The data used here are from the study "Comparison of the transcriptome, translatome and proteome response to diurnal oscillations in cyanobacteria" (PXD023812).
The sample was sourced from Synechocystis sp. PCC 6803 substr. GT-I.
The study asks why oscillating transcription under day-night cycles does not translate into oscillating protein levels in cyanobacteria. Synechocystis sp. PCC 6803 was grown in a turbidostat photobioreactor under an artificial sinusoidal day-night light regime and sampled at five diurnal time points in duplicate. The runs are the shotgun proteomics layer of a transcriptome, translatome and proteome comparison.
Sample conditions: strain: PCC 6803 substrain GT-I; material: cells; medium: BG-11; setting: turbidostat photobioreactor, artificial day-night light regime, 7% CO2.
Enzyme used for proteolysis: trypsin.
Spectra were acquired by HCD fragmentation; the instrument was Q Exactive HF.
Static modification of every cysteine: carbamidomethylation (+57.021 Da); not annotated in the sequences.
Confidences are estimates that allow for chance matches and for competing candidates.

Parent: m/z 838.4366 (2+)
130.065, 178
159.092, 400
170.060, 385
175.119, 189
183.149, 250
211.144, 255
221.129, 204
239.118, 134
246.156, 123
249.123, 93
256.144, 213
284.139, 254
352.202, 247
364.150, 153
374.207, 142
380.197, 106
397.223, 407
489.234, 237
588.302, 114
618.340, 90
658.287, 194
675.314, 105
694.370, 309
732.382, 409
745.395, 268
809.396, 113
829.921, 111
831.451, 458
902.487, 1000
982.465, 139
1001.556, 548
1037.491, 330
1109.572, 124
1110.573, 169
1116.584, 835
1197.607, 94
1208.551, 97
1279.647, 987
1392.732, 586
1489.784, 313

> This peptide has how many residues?
The peptide has 14 residues.

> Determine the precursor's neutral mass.
1674.859 Da, where the mass equals 2 times (m/z − 1.00728).

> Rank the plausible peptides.
WPLYDVAVNQMIAR
Assignment confidence: 99%

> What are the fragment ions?
Imm-W at 159.092; y1 at 175.119; int PL-CO at 183.149; int PL at 211.144; y2 at 246.156; a2 at 256.144; b2 at 284.139; int PLY at 374.207; b3 at 397.223; int PLYD at 489.234; int PLYDV at 588.302; y5 at 618.340; b5 at 675.314; y6 at 732.382; y13^2+ at 745.395; prec-NH3^2+ at 829.921; y7 at 831.451; y8 at 902.487; y9 at 1001.556; y10 at 1116.584; y11 at 1279.647; y12 at 1392.732; y13 at 1489.784

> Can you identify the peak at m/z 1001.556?
It is y9 at m/z 1001.556: the last 9 residues (VAVNQMIAR), charge 1+.

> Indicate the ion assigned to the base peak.
m/z 902.487 is identified as y8, representing the last 8 residues (AVNQMIAR), charge 1+.

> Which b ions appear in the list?
b2, b3 and b5.

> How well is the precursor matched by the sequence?
That is an error of +2.1 ppm, since the calculated m/z is 838.4349.